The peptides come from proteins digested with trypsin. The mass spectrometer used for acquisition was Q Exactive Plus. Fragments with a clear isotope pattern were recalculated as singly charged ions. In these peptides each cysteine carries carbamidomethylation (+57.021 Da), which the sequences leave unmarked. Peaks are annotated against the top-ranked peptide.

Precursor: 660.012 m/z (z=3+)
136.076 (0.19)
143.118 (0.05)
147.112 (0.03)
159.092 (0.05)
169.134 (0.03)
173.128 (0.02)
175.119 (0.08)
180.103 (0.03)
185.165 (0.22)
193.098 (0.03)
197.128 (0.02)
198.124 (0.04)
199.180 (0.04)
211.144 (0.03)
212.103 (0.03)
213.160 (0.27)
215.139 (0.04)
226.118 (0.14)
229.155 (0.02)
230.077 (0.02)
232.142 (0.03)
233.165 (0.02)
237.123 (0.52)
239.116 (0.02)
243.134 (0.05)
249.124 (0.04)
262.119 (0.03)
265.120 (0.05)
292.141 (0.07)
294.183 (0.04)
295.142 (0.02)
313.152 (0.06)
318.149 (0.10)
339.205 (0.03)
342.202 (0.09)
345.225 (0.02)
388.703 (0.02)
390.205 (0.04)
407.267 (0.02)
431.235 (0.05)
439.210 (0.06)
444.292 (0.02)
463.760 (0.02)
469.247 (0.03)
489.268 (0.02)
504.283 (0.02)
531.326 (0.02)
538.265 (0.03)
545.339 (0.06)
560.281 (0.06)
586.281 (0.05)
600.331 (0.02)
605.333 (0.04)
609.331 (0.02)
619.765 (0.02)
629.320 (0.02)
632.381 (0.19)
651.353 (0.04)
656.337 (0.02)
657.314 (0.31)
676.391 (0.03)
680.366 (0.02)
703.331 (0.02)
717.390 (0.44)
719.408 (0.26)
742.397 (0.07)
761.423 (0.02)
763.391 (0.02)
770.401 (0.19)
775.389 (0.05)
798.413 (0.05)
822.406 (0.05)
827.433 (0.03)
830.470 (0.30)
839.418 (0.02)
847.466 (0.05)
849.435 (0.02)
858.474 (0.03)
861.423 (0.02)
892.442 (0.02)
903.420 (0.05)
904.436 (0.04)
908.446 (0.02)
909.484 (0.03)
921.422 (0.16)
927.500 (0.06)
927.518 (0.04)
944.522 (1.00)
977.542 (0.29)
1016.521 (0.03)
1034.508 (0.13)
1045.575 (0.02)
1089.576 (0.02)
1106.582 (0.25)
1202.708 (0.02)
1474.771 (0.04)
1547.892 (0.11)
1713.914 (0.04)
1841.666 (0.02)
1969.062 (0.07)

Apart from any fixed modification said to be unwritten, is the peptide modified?
No, none to report.

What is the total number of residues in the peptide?
Number of residues: 17.

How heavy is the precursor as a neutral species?
With 1.00728 as the proton mass, (m/z − 1.00728) × 3 = 1977.014 Da.

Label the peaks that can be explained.
y1 147.11
y2 294.18
y3 407.27
y5 632.38
y6 719.41
y7 847.47
y8 944.52
y15 1713.91
b2 265.12
b6 703.33
b8 921.42
b9 1034.51
y8-NH3 927.50
y8-H2O++ 463.76
b8-H2O 903.42
a2 237.12
int(PGH) 292.14
int(PQS-H2O) 295.14
int(PQS) 313.15
int(LPQ) 339.21
int(PGHF) 439.21
int(PQSPQ) 538.27
int(PGHFF) 586.28
int(PGHFFA) 657.31
imm Y 136.08

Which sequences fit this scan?
1) TYPGHFFALPQSPQLFK (confidence 0.99)

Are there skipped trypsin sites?
Missed cleavages: none.

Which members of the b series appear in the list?
b2, b6, b8 and b9.

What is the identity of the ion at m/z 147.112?
You are looking at y1 at m/z 147.112, which corresponds to the last residue (K), charge 1+.

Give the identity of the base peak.
Ion: y8. m/z: 944.522. Corresponds to the last 8 residues (PQSPQLFK), charge 1+.